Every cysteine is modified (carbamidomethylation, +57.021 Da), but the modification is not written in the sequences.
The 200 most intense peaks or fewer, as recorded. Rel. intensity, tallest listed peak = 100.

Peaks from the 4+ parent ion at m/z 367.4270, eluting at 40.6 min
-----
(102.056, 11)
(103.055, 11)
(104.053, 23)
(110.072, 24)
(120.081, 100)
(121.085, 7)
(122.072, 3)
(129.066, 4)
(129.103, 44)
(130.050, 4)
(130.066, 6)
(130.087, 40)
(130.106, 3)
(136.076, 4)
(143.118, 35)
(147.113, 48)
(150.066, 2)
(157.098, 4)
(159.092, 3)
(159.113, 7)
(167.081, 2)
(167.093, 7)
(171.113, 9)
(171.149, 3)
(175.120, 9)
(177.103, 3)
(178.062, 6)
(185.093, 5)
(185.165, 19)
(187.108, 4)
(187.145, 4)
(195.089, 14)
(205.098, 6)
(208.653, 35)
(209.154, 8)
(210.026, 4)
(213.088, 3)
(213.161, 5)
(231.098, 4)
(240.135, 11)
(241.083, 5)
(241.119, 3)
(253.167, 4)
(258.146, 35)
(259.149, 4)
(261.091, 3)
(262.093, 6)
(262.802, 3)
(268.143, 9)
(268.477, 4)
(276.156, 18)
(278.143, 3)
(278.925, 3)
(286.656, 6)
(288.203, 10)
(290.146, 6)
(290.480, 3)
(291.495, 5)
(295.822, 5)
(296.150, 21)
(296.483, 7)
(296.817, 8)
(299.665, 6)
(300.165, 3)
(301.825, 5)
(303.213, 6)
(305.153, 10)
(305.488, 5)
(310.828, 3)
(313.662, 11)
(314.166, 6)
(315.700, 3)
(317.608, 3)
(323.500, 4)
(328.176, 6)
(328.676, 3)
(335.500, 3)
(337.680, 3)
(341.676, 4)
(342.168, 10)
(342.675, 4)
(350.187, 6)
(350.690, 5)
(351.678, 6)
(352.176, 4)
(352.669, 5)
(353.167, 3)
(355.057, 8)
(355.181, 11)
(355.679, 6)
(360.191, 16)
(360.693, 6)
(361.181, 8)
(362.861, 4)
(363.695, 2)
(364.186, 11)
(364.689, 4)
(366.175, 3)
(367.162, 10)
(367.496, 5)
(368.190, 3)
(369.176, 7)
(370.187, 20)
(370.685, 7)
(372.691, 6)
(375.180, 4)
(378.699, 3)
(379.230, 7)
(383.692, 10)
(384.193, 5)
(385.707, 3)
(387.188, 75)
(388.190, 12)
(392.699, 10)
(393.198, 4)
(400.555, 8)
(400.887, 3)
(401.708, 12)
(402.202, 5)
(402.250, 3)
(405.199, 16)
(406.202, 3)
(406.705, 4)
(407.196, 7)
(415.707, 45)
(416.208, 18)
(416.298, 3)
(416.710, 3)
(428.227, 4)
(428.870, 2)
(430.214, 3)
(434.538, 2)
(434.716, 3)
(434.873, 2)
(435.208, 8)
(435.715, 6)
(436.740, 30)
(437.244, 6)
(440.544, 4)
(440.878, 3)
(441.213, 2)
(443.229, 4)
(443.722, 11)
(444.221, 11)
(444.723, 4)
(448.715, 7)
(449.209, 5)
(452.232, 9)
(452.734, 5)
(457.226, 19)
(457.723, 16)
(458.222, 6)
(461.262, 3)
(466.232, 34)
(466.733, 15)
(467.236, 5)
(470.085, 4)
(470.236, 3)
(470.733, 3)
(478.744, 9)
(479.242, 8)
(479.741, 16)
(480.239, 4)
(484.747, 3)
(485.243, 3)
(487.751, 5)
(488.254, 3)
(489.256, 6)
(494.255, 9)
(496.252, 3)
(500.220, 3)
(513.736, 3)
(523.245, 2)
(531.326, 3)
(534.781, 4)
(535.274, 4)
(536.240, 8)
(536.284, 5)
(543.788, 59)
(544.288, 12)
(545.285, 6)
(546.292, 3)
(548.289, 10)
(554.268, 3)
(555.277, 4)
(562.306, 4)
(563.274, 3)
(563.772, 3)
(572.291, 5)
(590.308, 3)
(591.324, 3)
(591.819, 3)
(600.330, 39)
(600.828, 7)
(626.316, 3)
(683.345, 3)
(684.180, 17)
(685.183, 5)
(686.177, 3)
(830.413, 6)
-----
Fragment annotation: imm E at 102.056, imm M at 104.053, imm H at 110.072, imm F at 120.081, imm F isotope at 121.085, y1-H2O at 129.103, y1-NH3 at 130.087, y1 at 147.113, a2 at 177.103, b2 at 205.098, y2-H2O at 258.146, y2-H2O isotope at 259.149, y2 at 276.156, b5²⁺ at 278.143, b6-H2O²⁺ at 342.675, b6²⁺ at 351.678, b6²⁺ isotope at 352.176, y3-H2O at 387.188, y3-H2O isotope at 388.190, y3 at 405.199, y3 isotope at 406.202, b7-H2O²⁺ at 406.705, b7-NH3²⁺ at 407.196, b7²⁺ at 415.707, b7²⁺ isotope at 416.208, b7²⁺ 2nd isotope at 416.710, y11³⁺ at 440.544, y11³⁺ isotope at 440.878, y11³⁺ 2nd isotope at 441.213, b8-H2O²⁺ at 457.226, b8-H2O²⁺ isotope at 457.723, b8-H2O²⁺ 2nd isotope at 458.222, b8²⁺ at 466.232, b8²⁺ isotope at 466.733, b8²⁺ 2nd isotope at 467.236, internal-GRFQ at 489.256, y4 at 536.240, y9-H2O²⁺ at 554.268, b5 at 555.277, y9²⁺ at 563.274, y9²⁺ isotope at 563.772, b7 at 830.413
Interpretation: FGHGRFQTMEEK [99%]
Calculated mass: 1465.6772 Da | Bonds covered: 10 of 11 | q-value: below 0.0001 | Protein's organism: Mus musculus

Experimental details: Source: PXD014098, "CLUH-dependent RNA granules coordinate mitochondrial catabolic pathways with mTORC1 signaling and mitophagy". Sample organism: Mus musculus. The study asks how the mRNA-binding protein CLUH organises mitochondrial metabolism in liver cells in response to nutrients. Label-free proteomics compared primary hepatocytes from liver-specific Cluh knockout mice and wild-type littermates, under basal glucose-rich medium and after 2 h of HBSS starvation. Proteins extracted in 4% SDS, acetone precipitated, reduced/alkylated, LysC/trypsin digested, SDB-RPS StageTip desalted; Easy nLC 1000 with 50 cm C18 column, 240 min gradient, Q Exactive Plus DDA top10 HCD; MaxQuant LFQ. Recorded for this sample: material: primary hepatocytes; genotype: liver-specific Cluh knockout. The protein sample was treated with trypsin for digestion. Fragmentation technique: HCD.